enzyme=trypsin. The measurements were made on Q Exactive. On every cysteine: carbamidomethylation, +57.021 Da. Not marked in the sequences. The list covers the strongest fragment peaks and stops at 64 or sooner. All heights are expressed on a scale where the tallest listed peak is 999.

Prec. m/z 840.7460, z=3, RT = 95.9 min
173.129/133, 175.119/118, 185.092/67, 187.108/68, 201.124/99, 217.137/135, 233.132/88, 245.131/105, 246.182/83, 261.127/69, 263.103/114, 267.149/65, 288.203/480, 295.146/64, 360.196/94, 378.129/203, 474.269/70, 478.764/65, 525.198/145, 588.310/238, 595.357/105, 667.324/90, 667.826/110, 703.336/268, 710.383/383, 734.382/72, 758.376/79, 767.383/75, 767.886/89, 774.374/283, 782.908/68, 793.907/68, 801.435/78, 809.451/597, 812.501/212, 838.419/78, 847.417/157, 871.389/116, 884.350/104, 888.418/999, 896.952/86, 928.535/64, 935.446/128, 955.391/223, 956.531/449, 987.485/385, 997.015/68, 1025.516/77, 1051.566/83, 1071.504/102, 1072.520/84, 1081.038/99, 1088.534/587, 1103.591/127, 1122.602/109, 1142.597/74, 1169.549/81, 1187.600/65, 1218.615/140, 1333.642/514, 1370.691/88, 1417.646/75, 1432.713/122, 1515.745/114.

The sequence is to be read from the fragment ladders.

The neutral mass is 2519.216 Da for the 3+ precursor at m/z 840.7460.

The y series goes from the C-terminus, and its starting value is water plus a proton (19.018):
y1 175.119: +156.101 = R
y2 288.203: +113.084 = L/I
y 474.269: +186.066 = a gap that may be W, or A + D, or E + G (this step gives no order)
y 588.310: +114.041 = N
y 703.336: +115.026 = D
y 774.374: +71.038 = A
y 888.418: +114.044 = N
y 987.485: +99.067 = V
y 1088.534: +101.049 = T
y 1187.600: +99.066 = V
y 1417.646: +230.046 = maybe D + D
What remains between the final y ion and the whole peptide (MH+)? 1102.58 = residues left unassigned

Here is the b series, read from the N-terminus and starting from a proton (1.007):
b 595.357: +594.350 = residues left unassigned
b 710.383: +115.026 = D
b 809.451: +99.068 = V
b 1103.591: +294.140 = maybe F + F
b 1218.615: +115.024 = D
b 1333.642: +115.027 = D
b 1432.713: +99.071 = V

Putting the steps together: {594.350}DV{294.140}DDVTVNADN{186.066}LR. This is not a full sequence. L is written for L/I.

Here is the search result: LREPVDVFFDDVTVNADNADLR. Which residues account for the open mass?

LREPV weighs 594.349, for the gap of 594.350.
FF weighs 294.137, for the gap of 294.140.
AD weighs 186.064, for the gap of 186.066.
Its calculated mass is 2519.229 Da, and the precursor gives 2519.216.

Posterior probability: 99%
Peak annotations: 175.119: y1, 288.203: y2, 474.269: y4, 588.310: y5, 703.336: y6, 774.374: y7, 888.418: y8, 987.485: y9, 1088.534: y10, 1187.600: y11, 1417.646: y13, 595.357: b5, 710.383: b6, 809.451: b7, 478.764: b8++, 1103.591: b9, 1218.615: b10, 1333.642: b11, 667.324: b11++, 1432.713: b12, 767.383: b13++, 871.389: y8-NH3, 1071.504: y10-NH3, 1515.745: b13-H2O, 758.376: b13-H2O++, 173.129: int. VT-CO, 201.124: int. VT, 263.103: int. FD, 267.149: int. FF-CO, 295.146: int. FF, 378.129: int. FDD, 525.198: int. FFDD, 667.826: b11++ M+1, 767.886: b13++ M+1